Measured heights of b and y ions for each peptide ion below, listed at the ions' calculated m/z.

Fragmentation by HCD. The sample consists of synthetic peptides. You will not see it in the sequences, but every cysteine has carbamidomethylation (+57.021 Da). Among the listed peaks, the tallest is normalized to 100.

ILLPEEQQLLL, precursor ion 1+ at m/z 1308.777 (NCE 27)
227.175 5 b2
340.259 4 b3
437.312 1 b4
486.329 2 y4
566.355 3 b5
695.397 10 b6
743.430 1 y6
823.456 17 b7
951.515 100 b8
969.525 58 y8
1064.599 90 b9
1082.609 18 y9
1177.683 27 b10

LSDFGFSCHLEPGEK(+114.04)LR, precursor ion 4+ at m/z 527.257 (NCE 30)
175.119 9 y1
201.123 22 b2
265.674 2 y3++
288.203 10 y2
316.150 8 b3
398.219 2 y9+++
407.233 46 y6++
520.240 1 b5
528.296 4 y8++
529.596 2 y12+++
530.341 15 y3
548.603 2 y13+++
596.825 13 y9++
597.626 7 y14+++
647.282 3 b11++
659.383 8 y4
676.841 8 y10++
716.405 11 y5
720.357 35 y11++
793.891 32 y12++
813.458 63 y6
822.402 100 y13++
895.936 27 y14++
942.500 15 y7
953.449 3 y15++
1051.430 1 b9
1055.584 9 y8
1192.643 2 y9

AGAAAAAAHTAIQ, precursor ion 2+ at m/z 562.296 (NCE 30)
129.066 15 b2
147.076 100 y1
200.103 29 b3
260.160 7 y2
271.140 19 b4
342.177 13 b5
397.201 2 b10++
413.214 6 b6
484.251 2 b7
555.289 2 b8
569.304 5 y5
640.341 7 y6
692.347 4 b9
711.378 10 y7
782.416 20 y8
793.395 5 b10
853.453 14 y9
864.432 13 b11
924.490 5 y10
977.516 14 b12

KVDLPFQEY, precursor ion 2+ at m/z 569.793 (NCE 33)
182.081 100 y1
228.171 3 b2
277.171 10 b5++
311.124 6 y2
343.198 14 b3
350.705 5 b6++
439.182 5 y3
456.282 71 b4
479.256 2 b8++
553.334 37 b5
586.251 2 y4
683.304 19 y5
700.403 45 b6
828.461 31 b7
957.504 22 b8

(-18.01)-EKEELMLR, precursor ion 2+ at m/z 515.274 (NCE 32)
175.119 76 y1
240.134 91 b2
288.203 53 y2
369.177 45 b3
419.243 87 y3
459.758 8 y7++
498.219 35 b4
532.328 77 y4
611.304 10 b5
661.370 92 y5
790.413 100 y6

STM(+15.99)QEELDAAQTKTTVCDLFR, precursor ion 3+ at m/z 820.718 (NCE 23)
189.087 6 b2
336.122 12 b3
464.181 12 b4
593.224 12 b5
620.821 12 y10++
684.851 12 y11++
710.329 12 y5
720.369 19 y12++
755.888 25 y13++
809.397 19 y6
813.401 50 y14++
869.943 50 y15++
910.445 6 y7
934.465 100 y16++
998.986 100 y17++
1011.493 19 y8
1063.015 100 y18++
1136.533 38 y19++

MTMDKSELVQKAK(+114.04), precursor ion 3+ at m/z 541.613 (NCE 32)
233.095 63 b2
261.156 68 y1
294.677 4 y4++
332.193 60 y2
344.211 6 y5++
364.136 1 b3
412.170 8 b7++
460.288 70 y3
468.712 4 b8++
479.163 12 b4
518.246 2 b9++
572.838 33 y9++
588.346 80 y4
630.351 35 y10++
681.841 6 b12++
687.415 67 y5
694.290 4 b6
695.872 71 y11++
746.395 100 y12++
800.499 24 y6
823.332 38 b7
929.541 17 y7
936.417 42 b8
1016.573 33 y8
1035.485 6 b9
1144.668 4 y9
1259.695 5 y10

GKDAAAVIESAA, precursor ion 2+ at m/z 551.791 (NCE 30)
161.092 30 y2
248.124 21 y3
307.169 3 b7++
363.711 14 b8++
372.188 8 b4
377.167 12 y4
428.232 26 b9++
443.225 10 b5
471.748 12 b10++
490.251 10 y5
507.267 6 b11++
514.262 19 b6
613.330 100 b7
726.414 49 b8
855.457 23 b9
942.489 13 b10

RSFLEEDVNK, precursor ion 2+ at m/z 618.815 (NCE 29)
147.113 19 y1
261.156 37 y2
360.224 23 y3
391.209 2 b3
439.206 3 b7++
475.251 8 y4
504.293 9 b4
604.294 6 y5
633.336 19 b5
733.336 3 y6
762.378 16 b6
877.405 100 b7
976.473 50 b8
993.489 3 y8
1080.521 2 y9
1090.516 31 b9

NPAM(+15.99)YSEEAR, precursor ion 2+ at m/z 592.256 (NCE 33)
175.119 13 y1
212.103 49 b2
246.156 44 y2
283.140 21 b3
375.199 14 y3
430.175 11 b4
451.190 8 y7++
486.708 3 y8++
504.241 20 y4
535.235 76 y9++
591.273 73 y5
593.239 2 b5
754.337 100 y6
901.372 76 y7
972.409 34 y8
1069.462 2 y9

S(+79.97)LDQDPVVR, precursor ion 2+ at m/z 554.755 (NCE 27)
175.119 29 y1
274.187 8 y2
281.090 9 b2
357.201 7 y6++
396.117 7 b3
414.714 11 y7++
470.309 100 y4
585.336 47 y5
713.394 97 y6
828.421 69 y7

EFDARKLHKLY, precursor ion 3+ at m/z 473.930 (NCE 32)
182.081 100 y1
277.118 3 b2
280.663 7 y4++
295.165 14 y2
337.205 5 y5++
423.260 15 y3
514.822 29 y8++
560.319 14 y4
563.312 21 b9++
572.335 45 y9++
619.283 3 b5
619.854 57 b10++
645.870 23 y10++
747.378 3 b6

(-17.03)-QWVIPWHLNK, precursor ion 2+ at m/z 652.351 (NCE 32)
147.113 5 y1
261.156 5 y2
298.119 13 b2
374.240 5 y3
397.187 58 b3
397.719 19 y6++
454.261 5 y7++
510.271 4 b4
511.299 17 y4
697.378 7 y5
794.431 100 y6
907.515 8 y7